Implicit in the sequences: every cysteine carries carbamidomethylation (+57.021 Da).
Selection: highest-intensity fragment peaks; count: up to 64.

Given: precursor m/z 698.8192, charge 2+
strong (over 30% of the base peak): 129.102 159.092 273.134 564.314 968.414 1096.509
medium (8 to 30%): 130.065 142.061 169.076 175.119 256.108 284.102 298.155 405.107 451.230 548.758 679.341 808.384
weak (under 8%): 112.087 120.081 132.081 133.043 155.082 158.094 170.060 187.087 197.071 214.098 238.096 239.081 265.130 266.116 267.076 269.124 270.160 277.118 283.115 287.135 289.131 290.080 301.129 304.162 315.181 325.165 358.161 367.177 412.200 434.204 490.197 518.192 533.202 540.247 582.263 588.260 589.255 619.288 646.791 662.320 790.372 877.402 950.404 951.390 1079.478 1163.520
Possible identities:
1) NWKCEDLFER	99%
Mods: only the fixed ones | Precursor mass error: -0.2 ppm | Backbone bonds with an ion: 8 of 9 | Measured neutral mass: 1395.624 Da
Peaks accounted for: 175.119: y(1)+, 304.162: y(2)+, 451.230: y(3)+, 564.314: y(4)+, 679.341: y(5)+, 808.384: y(6)+, 968.414: y(7)+, 1096.509: y(8)+, 548.758: y(8)++, 301.129: b(2)+, 589.255: b(4)+, 158.094: y(1)-NH3+, 287.135: y(2)-NH3+, 434.204: y(3)-NH3+, 662.320: y(5)-NH3+, 790.372: y(6)-H2O+, 950.404: y(7)-H2O+, 951.390: y(7)-NH3+, 1079.478: y(8)-NH3+, 540.247: y(8)-NH3++, 284.102: b(2)-NH3+, 412.200: b(3)-NH3+, 273.134: a(2)+, 277.118: int. FE, 289.131: int. KC, 290.080: int. CE, 315.181: int. WK, 358.161: int. EDL, 405.107: int. CED, 518.192: int. CEDL, 533.202: int. KCED, 112.087: imm(R-NH3), 120.081: imm(F), 133.043: imm(C(cam)), 159.092: imm(W)

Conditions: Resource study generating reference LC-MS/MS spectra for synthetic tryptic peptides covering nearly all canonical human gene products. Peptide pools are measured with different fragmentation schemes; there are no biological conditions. Recorded for this sample: run type: standard. Ion dissociation was performed by HCD. Origin: chemical peptide synthesis.